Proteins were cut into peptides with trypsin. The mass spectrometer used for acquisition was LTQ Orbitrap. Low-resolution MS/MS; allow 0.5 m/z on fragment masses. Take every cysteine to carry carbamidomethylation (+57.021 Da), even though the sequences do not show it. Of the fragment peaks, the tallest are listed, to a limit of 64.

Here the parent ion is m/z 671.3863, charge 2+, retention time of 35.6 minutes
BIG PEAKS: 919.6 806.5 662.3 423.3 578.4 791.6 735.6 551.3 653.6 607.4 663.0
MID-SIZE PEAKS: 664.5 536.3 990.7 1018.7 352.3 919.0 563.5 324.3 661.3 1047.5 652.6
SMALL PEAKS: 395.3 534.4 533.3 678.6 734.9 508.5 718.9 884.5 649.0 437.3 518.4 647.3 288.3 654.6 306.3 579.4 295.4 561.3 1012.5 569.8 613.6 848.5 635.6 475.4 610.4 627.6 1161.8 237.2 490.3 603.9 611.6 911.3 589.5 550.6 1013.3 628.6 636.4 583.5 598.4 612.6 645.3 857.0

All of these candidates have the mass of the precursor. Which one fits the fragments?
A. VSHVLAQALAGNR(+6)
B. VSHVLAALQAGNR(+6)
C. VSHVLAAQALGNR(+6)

B: VSHVLAALQAGNR(+6). Ion matches (b and y): 14 for A, 18 for B and 16 for C.

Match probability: 99%
Interpreted peaks:
* 306.3 = b3-H2O
* 324.3 = b3
* 352.3 = y3
* 395.3 = a4
* 423.3 = y4 or b4
* 508.5 = a5
* 518.4 = b5-H2O
* 533.3 = y5-H2O
* 534.4 = y5-NH3
* 536.3 = b5
* 551.3 = y5
* 578.4 = y11(2+)
* 589.5 = b6-H2O
* 607.4 = b6
* 662.3 = p-H2O(2+)
* 664.5 = y6
* 678.6 = b7
* 735.6 = y7
* 791.6 = b8
* 806.5 = y8
* 919.6 = y9
* 990.7 = b10
* 1018.7 = y10
* 1047.5 = b11
* 1161.8 = b12